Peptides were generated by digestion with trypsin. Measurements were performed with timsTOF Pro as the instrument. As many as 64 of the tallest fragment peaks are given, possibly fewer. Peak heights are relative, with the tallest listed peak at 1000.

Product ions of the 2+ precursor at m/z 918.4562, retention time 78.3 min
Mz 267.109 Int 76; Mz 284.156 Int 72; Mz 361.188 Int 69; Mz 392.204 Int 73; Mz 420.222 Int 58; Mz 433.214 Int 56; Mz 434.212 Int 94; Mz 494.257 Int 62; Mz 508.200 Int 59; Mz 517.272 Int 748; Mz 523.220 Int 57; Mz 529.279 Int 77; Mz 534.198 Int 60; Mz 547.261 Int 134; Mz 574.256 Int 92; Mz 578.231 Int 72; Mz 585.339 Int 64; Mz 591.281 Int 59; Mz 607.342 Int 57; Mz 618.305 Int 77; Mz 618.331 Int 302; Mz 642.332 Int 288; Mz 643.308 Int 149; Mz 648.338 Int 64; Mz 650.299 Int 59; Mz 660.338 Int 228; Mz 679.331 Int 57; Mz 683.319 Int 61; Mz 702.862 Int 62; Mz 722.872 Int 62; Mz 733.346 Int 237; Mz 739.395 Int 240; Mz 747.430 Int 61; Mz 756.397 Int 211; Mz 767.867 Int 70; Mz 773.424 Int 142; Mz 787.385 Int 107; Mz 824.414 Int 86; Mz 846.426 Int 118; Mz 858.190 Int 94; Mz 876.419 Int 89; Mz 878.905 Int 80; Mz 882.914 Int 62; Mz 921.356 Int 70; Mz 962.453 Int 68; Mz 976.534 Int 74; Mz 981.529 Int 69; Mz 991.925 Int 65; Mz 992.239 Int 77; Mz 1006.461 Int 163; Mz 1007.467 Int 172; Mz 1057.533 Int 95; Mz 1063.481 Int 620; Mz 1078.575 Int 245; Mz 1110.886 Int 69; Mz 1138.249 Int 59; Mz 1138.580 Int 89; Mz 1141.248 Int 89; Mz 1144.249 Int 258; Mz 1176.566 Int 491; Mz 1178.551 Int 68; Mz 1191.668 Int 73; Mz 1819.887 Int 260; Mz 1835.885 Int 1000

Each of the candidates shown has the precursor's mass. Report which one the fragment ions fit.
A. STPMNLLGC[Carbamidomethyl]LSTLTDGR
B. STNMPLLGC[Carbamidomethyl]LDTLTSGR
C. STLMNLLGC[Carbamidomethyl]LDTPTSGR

C
A count of matched b and y ions gives 1 for A, 2 for B and 13 for C.

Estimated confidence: 99%
Fragment annotation: 420.222 -> y4 | 517.272 -> y5 | 733.346 -> y7 | 846.426 -> y8 | 1006.461 -> y9 | 1063.481 -> y10 | 1176.566 -> y11 | 767.867 -> y14++ | 824.414 -> y15++ | 433.214 -> b4 | 547.261 -> b5 | 660.338 -> b6 | 773.424 -> b7 | 284.156 -> b3-H2O | 642.332 -> b6-H2O | 643.308 -> b6-NH3 | 756.397 -> b7-NH3 | 1007.467 -> y9 M+1